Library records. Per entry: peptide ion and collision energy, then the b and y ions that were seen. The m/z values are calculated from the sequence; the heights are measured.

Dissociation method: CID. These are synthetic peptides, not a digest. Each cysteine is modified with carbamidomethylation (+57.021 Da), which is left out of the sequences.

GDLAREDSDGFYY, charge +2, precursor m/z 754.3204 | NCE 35
345.14 39 y2
357.18 2 b4
379.18 1 b7++
422.69 2 b8++
480.21 1 b9++
492.21 3 y3
513.28 8 b5
549.23 5 y4
582.25 15 b11++
642.32 4 b6
664.26 100 y5
668.30 11 y11++
725.81 9 y12++
757.35 1 b7
844.38 8 b8
866.32 2 y7
959.41 14 b9
995.36 4 y8
1016.43 7 b10
1151.46 2 y9
1163.50 98 b11
1222.50 1 y10
1326.56 10 b12

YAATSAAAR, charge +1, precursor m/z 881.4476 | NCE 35
306.14 40 b3
317.19 31 y3
388.23 66 y4
407.19 54 b4
475.26 74 y5
494.22 29 b5
565.26 83 b6
576.31 54 y6
636.30 100 b7
647.35 74 y7
707.34 54 b8
718.38 51 y8

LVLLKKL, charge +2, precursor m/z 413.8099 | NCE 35
132.10 2 y1
213.16 35 b2
260.20 7 y2
307.73 24 y5++
326.24 9 b3
348.26 5 b6++
357.27 22 y6++
388.29 9 y3
439.33 3 b4
501.38 20 y4
567.42 1 b5
614.46 100 y5
695.52 8 b6
713.53 14 y6

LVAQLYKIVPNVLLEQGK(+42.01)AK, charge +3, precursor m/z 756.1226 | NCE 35
218.15 1 y2
284.20 3 b3
388.26 7 y3
408.23 4 y7++
412.26 3 b4
445.28 34 y4
464.78 9 y8++
465.29 5 b8++
514.31 3 y9++
514.83 8 b9++
525.34 6 b5
563.36 4 b10++
571.33 3 y10++
573.34 25 y5
619.86 73 y11++
620.38 54 b11++
669.39 45 y12++
688.40 9 b6
702.38 58 y6
725.94 2 y13++
726.45 33 b13++
782.99 17 b14++
789.98 5 y14++
815.46 57 y7
816.50 20 b7
847.52 13 b15++
871.51 23 y15++
911.55 29 b16++
928.55 49 y8
929.58 29 b8
940.06 12 b17++
992.09 4 y17++
1025.11 39 b18++
1027.61 30 y9
1028.65 100 b9
1060.63 60 b19++
1077.14 25 y19++
1141.66 4 y10
1238.71 25 y11
1239.75 13 b11
1338.81 8 b12
1451.90 3 b13

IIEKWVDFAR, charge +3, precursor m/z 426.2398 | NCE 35
175.12 2 y1
197.12 2 y3++
246.16 8 y2
254.63 13 y4++
304.16 13 y5++
335.70 10 b5++
356.22 1 b3
385.23 81 b6++
393.22 18 y3
397.20 12 y6++
442.75 8 b7++
461.25 3 y7++
484.31 6 b4
508.25 100 y4
516.28 6 b8++
551.80 2 b9++
582.31 1 y9++
607.32 6 y5
670.39 28 b5
769.46 8 b6

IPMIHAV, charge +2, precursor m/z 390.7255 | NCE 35
189.12 2 y2
211.14 6 b2
285.66 3 y5++
296.67 2 b5++
326.18 2 y3
332.19 10 b6++
334.18 100 y6++
342.18 5 b3
439.27 2 y4
570.31 20 y5
592.33 4 b5
663.36 2 b6
667.36 35 y6

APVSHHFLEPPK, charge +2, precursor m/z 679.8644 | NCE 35
244.17 8 y2
341.22 53 y3
355.20 1 b4
470.26 4 y4
492.26 6 b5
502.77 4 y8++
546.29 14 y9++
558.29 5 b10++
583.34 3 y5
595.82 7 y10++
606.81 5 b11++
629.32 6 b6
644.35 18 y11++
730.41 10 y6
776.38 5 b7
867.47 21 y7
889.47 11 b8
1004.53 9 y8
1018.51 100 b9
1091.56 16 y9
1115.56 4 b10
1190.63 4 y10

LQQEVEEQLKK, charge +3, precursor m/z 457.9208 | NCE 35
147.11 8 y1
194.65 1 y3++
242.15 5 b2
258.68 5 y4++
275.21 8 y2
323.20 91 y5++
370.21 1 b3
387.72 11 y6++
388.29 34 y3
437.26 12 y7++
499.25 7 b4
501.78 7 y8++
516.35 7 y4
565.81 30 y9++
598.32 5 b5
613.32 21 b10++
629.84 38 y10++
645.39 57 y5
727.36 100 b6
856.40 3 b7
873.50 2 y7
1258.66 4 y10